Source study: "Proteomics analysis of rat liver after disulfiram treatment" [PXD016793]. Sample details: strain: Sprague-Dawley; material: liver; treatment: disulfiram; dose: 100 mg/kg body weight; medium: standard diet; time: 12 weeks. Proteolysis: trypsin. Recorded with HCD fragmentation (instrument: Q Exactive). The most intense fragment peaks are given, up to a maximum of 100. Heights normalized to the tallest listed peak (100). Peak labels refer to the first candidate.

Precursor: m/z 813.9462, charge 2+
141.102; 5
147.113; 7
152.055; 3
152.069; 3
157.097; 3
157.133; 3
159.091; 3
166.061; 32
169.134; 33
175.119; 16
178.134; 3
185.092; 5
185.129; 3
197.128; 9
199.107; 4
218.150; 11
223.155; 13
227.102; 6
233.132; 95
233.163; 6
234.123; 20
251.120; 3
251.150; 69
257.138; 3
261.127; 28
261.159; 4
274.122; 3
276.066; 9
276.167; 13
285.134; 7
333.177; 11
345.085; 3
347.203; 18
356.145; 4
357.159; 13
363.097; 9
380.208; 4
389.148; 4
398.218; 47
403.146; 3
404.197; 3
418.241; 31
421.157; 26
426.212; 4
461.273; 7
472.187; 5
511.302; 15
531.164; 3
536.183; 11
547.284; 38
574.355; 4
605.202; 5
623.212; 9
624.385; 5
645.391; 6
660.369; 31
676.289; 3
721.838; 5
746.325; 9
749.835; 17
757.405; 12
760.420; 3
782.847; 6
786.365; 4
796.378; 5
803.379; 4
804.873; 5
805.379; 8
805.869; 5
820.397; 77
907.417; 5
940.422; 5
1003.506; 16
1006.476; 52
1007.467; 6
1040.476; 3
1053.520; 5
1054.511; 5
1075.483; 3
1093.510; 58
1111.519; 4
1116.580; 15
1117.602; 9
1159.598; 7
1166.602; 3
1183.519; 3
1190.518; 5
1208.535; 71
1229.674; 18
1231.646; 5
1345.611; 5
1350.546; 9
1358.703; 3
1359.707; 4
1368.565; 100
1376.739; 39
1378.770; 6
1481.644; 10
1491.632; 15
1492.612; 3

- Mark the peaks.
  147.113 -> y1, 218.150 -> y2, 333.177 -> y3, 461.273 -> y4, 574.355 -> y5, 645.391 -> y6, 760.420 -> y7, 1003.506 -> y9, 1116.580 -> y10, 1229.674 -> y11, 1376.739 -> y12, 757.405 -> y13 2+, 251.150 -> b2, 398.218 -> b3, 511.302 -> b4, 624.385 -> b5, 1359.707 -> y12-NH3, 380.208 -> b3-H2O, 223.155 -> a2

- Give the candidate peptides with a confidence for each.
  IHFLLNEDALKDAK (0.99)
Probable second peptide in the scan: M(ox)LC(cam)DSWC(cam)IEAATR (2+, m/z 814.85): 175.119 -> y1, 261.127 -> b2, 276.167 -> y2, 347.203 -> y3, 418.241 -> y4, 421.157 -> b3, 536.183 -> b4, 547.284 -> y5, 623.212 -> b5, 660.369 -> y6, 820.397 -> y7, 1006.476 -> y8, 1093.510 -> y9, 1208.535 -> y10, 1368.565 -> y11, 1481.644 -> y12